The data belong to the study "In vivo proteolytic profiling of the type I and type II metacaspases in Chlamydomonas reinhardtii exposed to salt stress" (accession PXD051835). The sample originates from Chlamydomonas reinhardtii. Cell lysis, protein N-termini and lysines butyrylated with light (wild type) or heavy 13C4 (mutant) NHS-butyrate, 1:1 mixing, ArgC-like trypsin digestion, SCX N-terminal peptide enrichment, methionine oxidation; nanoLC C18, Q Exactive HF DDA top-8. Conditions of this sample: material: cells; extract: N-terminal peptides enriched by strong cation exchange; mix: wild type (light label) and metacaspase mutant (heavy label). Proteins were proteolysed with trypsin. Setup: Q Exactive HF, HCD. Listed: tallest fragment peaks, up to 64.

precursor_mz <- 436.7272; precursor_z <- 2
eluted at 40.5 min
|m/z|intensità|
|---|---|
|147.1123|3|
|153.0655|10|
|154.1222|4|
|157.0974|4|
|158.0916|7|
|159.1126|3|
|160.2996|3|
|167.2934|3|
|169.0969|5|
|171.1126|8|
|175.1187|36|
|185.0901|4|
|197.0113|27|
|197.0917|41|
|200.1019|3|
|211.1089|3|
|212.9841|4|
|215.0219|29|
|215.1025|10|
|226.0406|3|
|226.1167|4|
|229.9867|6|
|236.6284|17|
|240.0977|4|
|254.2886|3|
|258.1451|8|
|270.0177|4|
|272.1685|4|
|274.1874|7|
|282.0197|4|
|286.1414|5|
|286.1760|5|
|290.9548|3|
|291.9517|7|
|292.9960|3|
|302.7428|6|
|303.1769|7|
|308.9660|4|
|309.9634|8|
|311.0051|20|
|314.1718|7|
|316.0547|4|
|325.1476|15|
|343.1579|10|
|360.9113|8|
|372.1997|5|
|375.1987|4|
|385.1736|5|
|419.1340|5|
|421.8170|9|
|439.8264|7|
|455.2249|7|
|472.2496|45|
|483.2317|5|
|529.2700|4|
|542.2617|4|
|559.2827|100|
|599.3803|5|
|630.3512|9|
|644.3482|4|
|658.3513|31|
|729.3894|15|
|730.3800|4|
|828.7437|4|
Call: [+42.0106]-TAVSPAER
P(correct): 99%
Elemental formula: C36H61N11O14 | Calculated monoisotopic mass: 871.4399 Da | Error: -0.1 ppm | Cleavages seen: 6 of 7 | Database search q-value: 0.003 | Order not fixed by the main ion series: A6-E7
Fragment assignments: 175.1187 y1 | 375.1987 y3 | 472.2496 y4 | 236.6284 y4^2 | 559.2827 y5 | 658.3513 y6 | 729.3894 y7 | 215.1025 b2 | 314.1718 b3 | 158.0916 y1-NH3 | 455.2249 y4-NH3 | 542.2617 y5-NH3 | 197.0917 b2-H2O | 286.1760 a3 | 157.0974 int. SP-CO | 169.0969 int. PA | 171.1126 int. AV | 185.0901 int. SP | 258.1451 int. AVS | 385.1736 int. SPAE